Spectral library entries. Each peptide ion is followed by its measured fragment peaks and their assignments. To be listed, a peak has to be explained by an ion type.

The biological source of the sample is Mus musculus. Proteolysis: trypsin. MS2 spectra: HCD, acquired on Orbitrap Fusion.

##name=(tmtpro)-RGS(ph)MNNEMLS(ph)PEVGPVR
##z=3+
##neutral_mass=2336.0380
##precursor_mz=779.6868
peak_mz | Relative intensity | Ion
--- | --- | ---
1195.621 | 118 | y11-H3PO4
1066.573 | 206 | y10-H3PO4
935.532 | 376 | y9-H3PO4
822.450 | 189 | y8-H3PO4
753.429 | 1000 | y7
747.030 | 577 | precursor-H3PO4+++
743.830 | 126 | b10-H3PO4++
652.777 | 259 | b8++
587.257 | 370 | b7++
538.267 | 536 | b7-H3PO4++
527.331 | 225 | y5
522.739 | 126 | b6++
473.745 | 162 | b6-H3PO4++
428.262 | 340 | y4
411.234 | 213 | y4-NH3
359.703 | 153 | b4-H3PO4++
294.183 | 189 | b3-H3PO4++
175.119 | 442 | y1
Match probability: 99%

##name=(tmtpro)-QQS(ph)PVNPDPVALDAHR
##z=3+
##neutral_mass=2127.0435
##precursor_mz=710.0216
peak_mz | Relative intensity | Ion
--- | --- | ---
1204.608 | 83 | y11
1090.563 | 317 | y10
1038.498 | 75 | b6
993.513 | 66 | y9
940.517 | 135 | b6-H3PO4
924.452 | 94 | b5
896.458 | 60 | a5
878.484 | 1000 | y8
861.460 | 38 | y8-NH3
860.478 | 43 | y8-H2O
826.478 | 122 | b5-H3PO4
781.437 | 101 | y7
727.406 | 42 | b4-H3PO4
682.364 | 308 | y6
630.354 | 468 | b3-H3PO4
611.328 | 142 | y5
561.331 | 187 | b2
498.242 | 132 | y4
439.746 | 229 | y8++
433.273 | 217 | b1
383.216 | 193 | y3
327.130 | 52 | internal NPD
311.171 | 41 | internal PVN
310.140 | 39 | internal PDP
305.215 | 51 | intact tag
213.087 | 152 | internal PD
212.103 | 88 | internal NP
197.129 | 129 | internal PV
185.092 | 61 | internal PD-CO
175.119 | 141 | y1
169.134 | 254 | internal PV-CO
110.071 | 65 | immonium H
Match probability: 99%